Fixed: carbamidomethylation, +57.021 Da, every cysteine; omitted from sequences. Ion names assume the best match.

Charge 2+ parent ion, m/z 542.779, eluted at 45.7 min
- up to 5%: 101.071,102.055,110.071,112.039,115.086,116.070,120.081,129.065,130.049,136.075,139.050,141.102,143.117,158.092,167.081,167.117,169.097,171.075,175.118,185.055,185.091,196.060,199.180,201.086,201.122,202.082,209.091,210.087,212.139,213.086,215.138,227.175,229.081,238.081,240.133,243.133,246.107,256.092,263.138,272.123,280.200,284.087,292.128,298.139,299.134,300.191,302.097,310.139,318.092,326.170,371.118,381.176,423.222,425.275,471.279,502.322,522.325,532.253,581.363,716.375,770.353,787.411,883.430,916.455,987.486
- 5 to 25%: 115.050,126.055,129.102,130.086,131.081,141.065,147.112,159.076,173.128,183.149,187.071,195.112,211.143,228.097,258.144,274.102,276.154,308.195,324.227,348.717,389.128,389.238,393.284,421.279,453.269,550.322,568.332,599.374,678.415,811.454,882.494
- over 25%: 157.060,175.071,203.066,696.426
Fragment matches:
y1 +K 147.112
y2 +E 276.154
y3 +L 389.238
y4 +L 502.322
y5 +P 599.374
y5²⁺ 300.191
y6 +P 696.426
y6²⁺ 348.717
y7 +D 811.454
y8 +A 882.494
b2 +SD 203.066
b3 +A 274.102
b4 +D 389.128
y1-H2O 129.102
y1-NH3 130.086
y2-H2O 258.144
y5-H2O 581.363
y6-H2O 678.415
b2-H2O 185.055
b3-H2O 256.092
b4-H2O 371.118
a2 175.071
a3 246.107
DA-CO internal 159.076
PP-CO internal 167.117
PL-CO internal 183.149
DP-CO internal 185.091
DA internal 187.071
PP internal 195.112
LL-CO internal 199.180
PL internal 211.143
DP internal 213.086
LE-CO internal 215.138
LL internal 227.175
LE internal 243.133
DAD internal 302.097
PPL internal 308.195
DPP internal 310.139
PLL internal 324.227
ADPP internal 381.176
PPLL internal 421.279
DPPL internal 423.222
PLLE internal 453.269
PPLLE internal 550.322
immonium E 102.055
Ranking:
1) SDADPPLLEK (99%)
Mods: none
Elemental formula: C47H77N11O18
Share of listed intensity explained: 69%
Backbone bonds with an ion: 8 of 9
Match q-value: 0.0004

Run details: The sample analysed here came from Brugia malayi. The sample: material: microfilariae; time: microfilariae; treatment: PNGase F deglycosylation in 18O water; extract: total tryptic peptides (no enrichment). Proteins were proteolysed with trypsin. Spectra were recorded on Q Exactive using HCD fragmentation.